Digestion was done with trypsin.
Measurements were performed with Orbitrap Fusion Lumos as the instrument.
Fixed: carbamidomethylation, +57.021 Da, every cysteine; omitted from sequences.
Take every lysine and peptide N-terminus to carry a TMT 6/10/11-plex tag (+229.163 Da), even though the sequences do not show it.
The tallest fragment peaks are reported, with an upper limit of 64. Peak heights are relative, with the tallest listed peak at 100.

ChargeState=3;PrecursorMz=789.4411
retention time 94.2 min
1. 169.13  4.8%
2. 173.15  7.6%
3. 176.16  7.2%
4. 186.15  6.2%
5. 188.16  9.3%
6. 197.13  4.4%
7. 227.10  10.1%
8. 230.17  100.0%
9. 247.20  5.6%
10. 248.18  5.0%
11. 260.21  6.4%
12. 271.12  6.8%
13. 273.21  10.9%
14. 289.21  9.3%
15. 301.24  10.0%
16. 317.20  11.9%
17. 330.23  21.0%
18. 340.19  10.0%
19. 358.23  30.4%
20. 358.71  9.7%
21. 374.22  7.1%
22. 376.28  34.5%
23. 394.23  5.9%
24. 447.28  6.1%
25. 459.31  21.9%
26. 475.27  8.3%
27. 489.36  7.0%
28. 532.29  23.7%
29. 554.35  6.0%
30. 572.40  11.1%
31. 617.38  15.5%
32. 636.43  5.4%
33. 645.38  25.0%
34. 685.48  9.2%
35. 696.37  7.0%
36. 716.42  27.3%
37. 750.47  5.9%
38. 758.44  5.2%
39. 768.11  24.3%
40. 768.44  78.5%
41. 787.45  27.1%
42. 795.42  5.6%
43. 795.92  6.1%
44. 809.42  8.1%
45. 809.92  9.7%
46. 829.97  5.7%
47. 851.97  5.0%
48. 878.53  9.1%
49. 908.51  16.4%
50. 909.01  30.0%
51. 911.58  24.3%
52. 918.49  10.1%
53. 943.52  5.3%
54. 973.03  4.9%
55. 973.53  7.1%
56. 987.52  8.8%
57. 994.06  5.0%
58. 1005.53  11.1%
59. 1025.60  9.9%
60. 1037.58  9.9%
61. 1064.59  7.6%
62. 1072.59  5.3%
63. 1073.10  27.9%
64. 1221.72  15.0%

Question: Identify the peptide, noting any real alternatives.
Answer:
1. SGTGIAAMSVMRPELIM[+15.9949]K | 98%

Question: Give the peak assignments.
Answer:
230.17: intact tag
289.21: a1
317.20: b1
340.19: int PEL
374.22: b2
376.28: y1
447.28: a3
459.31: y2-CH4SO
475.27: b3
532.29: b4
572.40: y3-CH4SO
617.38: a5
645.38: b5
685.48: y4-CH4SO
696.37: b12^2+
716.42: b6
768.11: p-CH4SO^3+
787.45: b7
809.42: b14^2+
809.92: b14^2+ isotope
878.53: y5
909.01: y14-H2O^2+
911.58: y6-CH4SO
918.49: b8
987.52: b9-H2O
1005.53: b9

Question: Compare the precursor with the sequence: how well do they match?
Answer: Referenced to the computed m/z of 789.4385, the error is +3.3 ppm.

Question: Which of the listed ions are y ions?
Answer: y1 and y5.